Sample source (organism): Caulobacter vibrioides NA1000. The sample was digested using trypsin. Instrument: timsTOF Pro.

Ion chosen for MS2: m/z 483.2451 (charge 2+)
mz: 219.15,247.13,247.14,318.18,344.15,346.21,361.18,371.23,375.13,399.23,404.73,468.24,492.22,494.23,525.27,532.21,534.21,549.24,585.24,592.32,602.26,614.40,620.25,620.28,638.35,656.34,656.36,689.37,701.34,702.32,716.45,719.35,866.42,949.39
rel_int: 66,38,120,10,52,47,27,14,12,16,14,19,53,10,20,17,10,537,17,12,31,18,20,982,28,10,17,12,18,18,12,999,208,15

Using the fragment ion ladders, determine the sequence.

Precursor record: m/z 483.2451 | charge 2+ | neutral mass 964.476 Da.

Reading the y ions from the C-terminus, with water plus a proton (19.018) as the start:
y(n) 361.18: +342.16 = a mass that would fit R + W
y(n) 492.22: +131.04 = M
y(n) 549.24: +57.02 = G
y(n) 620.28: +71.04 = A
y(n) 719.35: +99.07 = V
y(n) 866.42: +147.07 = F
MH+ - last y ion: 99.06 = V

b ladder, read from the N-terminal end, beginning with a proton (1.007):
b2 247.14: +246.13 = a mass that would fit F + V
b3 346.21: +99.07 = V

Reading, N- to C-terminus: VFVAGM{342.16} (unresolved stretches are given as masses).

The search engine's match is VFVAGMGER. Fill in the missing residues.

342.16 = GER (calculated 342.165)
Calculated mass 964.480 Da; observed 964.476 Da.

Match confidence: near certain
Fragment annotation: 719.35 y7, 620.28 y6, 549.24 y5, 866.42 y8, 247.14 b2, 219.15 a2, 492.22 y4, 344.15 y3-NH3, 346.21 b3, 361.18 y3, 701.34 y7-H2O, 702.32 y7-NH3, 532.21 y5-NH3, 399.23 b4-H2O, 375.13 internal GMGE, 318.18 internal FVA